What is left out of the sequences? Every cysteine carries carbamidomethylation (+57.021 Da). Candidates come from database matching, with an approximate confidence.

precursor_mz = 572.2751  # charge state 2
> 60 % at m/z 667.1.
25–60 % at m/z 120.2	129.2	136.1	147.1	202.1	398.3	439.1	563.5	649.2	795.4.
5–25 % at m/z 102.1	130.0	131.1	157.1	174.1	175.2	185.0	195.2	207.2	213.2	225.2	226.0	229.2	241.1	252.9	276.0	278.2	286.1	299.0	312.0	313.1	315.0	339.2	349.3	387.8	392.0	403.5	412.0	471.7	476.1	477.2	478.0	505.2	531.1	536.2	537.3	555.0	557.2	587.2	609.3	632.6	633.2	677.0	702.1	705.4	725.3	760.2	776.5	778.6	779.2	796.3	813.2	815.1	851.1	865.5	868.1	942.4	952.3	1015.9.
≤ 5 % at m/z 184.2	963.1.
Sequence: NSFKNNYEK
Est. probability: 0.99
PTMs: none
Theoretical neutral mass: 1142.5356 Da
Precursor error: +0.0 ppm
Intensity explained: 53%
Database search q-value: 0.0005
Observed mass: 1142.536 Da
What each peak is: {"120.2": "imm(F)", "129.2": "y1-18", "136.1": "imm(Y)", "147.1": "y1", "174.1": "a2", "185.0": "b2-17", "202.1": "b2", "276.0": "y2", "398.3": "y6^2", "439.1": "y3", "471.7": "y7^2", "477.2": "b4", "536.2": "y4-17", "563.5": "precursor-18^2", "649.2": "y5-18", "667.1": "y5", "705.4": "b6", "795.4": "y6", "796.3": "y6 iso1", "942.4": "y7"}

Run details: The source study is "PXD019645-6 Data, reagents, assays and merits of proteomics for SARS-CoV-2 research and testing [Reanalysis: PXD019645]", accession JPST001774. Cleaved with trypsin. Measurements were performed with Orbitrap Fusion Lumos as the instrument. Expect fragment mass errors of up to 0.5 m/z.